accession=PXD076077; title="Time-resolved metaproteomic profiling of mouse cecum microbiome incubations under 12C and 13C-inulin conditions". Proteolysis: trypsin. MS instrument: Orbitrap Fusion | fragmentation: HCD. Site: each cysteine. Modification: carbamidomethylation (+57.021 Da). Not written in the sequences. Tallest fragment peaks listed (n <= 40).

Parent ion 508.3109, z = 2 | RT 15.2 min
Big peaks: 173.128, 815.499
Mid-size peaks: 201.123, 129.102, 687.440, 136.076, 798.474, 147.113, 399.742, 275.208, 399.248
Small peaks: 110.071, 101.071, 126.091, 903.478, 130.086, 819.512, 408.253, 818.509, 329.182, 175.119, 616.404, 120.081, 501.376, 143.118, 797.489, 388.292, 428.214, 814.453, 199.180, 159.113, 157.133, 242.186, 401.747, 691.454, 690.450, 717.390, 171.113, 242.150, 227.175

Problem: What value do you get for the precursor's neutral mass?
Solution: Subtract 1.00728 from the m/z and multiply the result by 2: 1014.607 Da.

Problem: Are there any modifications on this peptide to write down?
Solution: Negative.

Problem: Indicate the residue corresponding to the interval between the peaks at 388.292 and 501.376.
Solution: The peaks are 113.084 apart, matching leucine or isoleucine (L/I) with residue mass 113.084.

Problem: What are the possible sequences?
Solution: SIQADIIKK
Confidence: very strong, 99%

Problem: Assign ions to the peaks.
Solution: 101.071 imm Q, 129.102 y1-H2O, 130.086 y1-NH3, 147.113 y1, 173.128 a2, 199.180 int II-CO, 201.123 b2, 227.175 int II, 242.150 int IQ, 242.186 int IK, 275.208 y2, 329.182 b3, 388.292 y3, 399.248 y7-H2O 2+, 399.742 y7-NH3 2+, 408.253 y7 2+, 428.214 int IQAD, 501.376 y4, 616.404 y5, 687.440 y6, 797.489 y7-H2O, 798.474 y7-NH3, 815.499 y7

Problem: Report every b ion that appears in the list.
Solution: b2 and b3.